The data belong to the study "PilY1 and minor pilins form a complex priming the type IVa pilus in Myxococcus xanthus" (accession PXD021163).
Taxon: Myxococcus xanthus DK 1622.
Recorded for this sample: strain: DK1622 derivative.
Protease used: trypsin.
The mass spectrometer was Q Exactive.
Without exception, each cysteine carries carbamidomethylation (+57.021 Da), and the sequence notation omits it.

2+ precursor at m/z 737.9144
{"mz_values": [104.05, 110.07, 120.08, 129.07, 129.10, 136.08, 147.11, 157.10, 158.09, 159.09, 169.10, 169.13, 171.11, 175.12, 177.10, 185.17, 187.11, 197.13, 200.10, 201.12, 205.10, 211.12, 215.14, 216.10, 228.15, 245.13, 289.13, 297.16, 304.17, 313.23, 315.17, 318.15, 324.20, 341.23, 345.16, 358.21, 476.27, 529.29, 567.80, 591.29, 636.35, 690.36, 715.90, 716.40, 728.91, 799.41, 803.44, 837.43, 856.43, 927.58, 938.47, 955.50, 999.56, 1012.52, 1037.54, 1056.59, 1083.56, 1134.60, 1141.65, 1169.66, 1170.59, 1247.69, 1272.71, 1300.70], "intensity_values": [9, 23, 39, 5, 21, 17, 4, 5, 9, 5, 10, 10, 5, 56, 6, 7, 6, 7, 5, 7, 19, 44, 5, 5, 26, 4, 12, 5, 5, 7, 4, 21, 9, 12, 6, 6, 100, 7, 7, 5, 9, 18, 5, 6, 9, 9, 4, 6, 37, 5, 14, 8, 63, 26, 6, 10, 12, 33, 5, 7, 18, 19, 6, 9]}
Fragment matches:
y1 +R 175.12
y4 +GLM 476.27
y5 +D 591.29
y6 +V 690.36
y7 +F 837.43
y8 +T 938.47
y9 +V 1037.54
y10 +P 1134.60
y10^2 567.80
y11 +L 1247.69
b2 +AR 228.15
b3 +L 341.23
b9 999.56
b10 +G 1056.59
b11 +L 1169.66
b12 +M 1300.70
y1-NH3 158.09
y2-NH3 289.13
b2-NH3 211.12
b3-NH3 324.20
a3 313.23
a12 1272.71
precursor-H2O^2 728.91
int. PV-CO 169.13
int. GL 171.11
int. PV 197.13
int. VT 201.12
M immonium 104.05
F immonium 120.08
Interpretation: ARLPVTFVDGLMR, probability 0.99
Molecular formula: C66H111N19O17S
Theoretical neutral mass: 1473.8126 Da
Share of listed intensity explained: 62%
Bonds covered: 11 of 12
Protein: Uncharacterized protein (MXAN_1359, Q1DCK7)
Protein positions: 287-299
Species: Myxococcus xanthus
Neutral mass: 1473.814 Da
Residues whose order the peaks leave open: A1-R2
Apparently also in the isolation window: FGVSAGVGYSFGAVR, charge 2, m/z 737.38; its peaks: b2 205.10, b3 304.17, y6 636.35, y7 799.41, y8 856.43, y9 955.50, y10 1012.52, y11 1083.56, y12 1170.59